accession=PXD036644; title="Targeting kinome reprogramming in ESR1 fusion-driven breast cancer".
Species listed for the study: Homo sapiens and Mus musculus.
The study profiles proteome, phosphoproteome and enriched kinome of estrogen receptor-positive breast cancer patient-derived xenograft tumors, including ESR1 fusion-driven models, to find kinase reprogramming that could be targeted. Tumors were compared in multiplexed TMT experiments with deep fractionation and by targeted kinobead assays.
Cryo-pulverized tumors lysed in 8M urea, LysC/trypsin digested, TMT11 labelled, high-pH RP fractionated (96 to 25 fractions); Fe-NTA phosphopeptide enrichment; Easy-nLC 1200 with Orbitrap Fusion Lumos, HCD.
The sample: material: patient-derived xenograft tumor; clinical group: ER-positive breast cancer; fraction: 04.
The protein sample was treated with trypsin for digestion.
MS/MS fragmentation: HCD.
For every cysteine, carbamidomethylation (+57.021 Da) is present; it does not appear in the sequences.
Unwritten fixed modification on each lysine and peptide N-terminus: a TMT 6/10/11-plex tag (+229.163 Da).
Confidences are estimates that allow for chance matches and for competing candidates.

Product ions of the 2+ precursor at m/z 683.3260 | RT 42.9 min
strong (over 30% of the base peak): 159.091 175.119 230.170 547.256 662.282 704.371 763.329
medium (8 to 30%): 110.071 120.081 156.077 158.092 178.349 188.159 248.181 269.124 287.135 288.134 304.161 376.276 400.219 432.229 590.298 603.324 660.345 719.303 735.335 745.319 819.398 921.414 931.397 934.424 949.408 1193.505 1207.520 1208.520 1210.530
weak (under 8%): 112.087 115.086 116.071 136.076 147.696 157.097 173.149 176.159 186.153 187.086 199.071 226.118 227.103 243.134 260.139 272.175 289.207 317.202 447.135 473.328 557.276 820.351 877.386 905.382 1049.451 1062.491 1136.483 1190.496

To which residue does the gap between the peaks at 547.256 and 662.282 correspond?
Subtraction gives 115.026, which matches the residue mass of aspartate (D) (115.027).

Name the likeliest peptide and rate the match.
SDDDTWIER, 0.99

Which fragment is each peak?
112.087 (R-NH3 immonium); 158.092 (y1-NH3); 159.091 (W immonium); 175.119 (y1); 230.170 (whole tag); 243.134 (int(IE)); 260.139 (int(TW-CO)); 287.135 (y2-NH3); 288.134 (int(TW)); 289.207 (a1); 304.161 (y2); 317.202 (b1); 400.219 (y3-NH3); 432.229 (b2); 447.135 (int(DDDT)); 547.256 (b3); 603.324 (y4); 662.282 (b4); 704.371 (y5); 735.335 (a5); 745.319 (b5-H2O); 763.329 (b5); 819.398 (y6); 921.414 (a6); 931.397 (b6-H2O); 934.424 (y7); 949.408 (b6); 1049.451 (y8); 1062.491 (b7)